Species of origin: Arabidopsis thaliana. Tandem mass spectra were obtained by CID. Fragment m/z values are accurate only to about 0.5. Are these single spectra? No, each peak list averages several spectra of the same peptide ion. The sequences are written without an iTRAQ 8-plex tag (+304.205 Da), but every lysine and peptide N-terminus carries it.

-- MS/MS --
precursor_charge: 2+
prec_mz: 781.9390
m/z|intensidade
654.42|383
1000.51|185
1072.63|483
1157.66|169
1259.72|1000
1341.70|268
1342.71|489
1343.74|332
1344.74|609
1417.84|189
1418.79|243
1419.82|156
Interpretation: GEYVDMIK, probability 90%
PTMs: only the fixed ones | Theoretical neutral mass: 1561.8635 Da | Matched intensity: 19% | Source protein: Chaperonin CPN60-like 1, mitochondrial (At2g33210, Q8L7B5) | Location: 515-522 | Protein's organism: Arabidopsis thaliana
Fragment matches: 654.42 -> b3, 1072.63 -> y6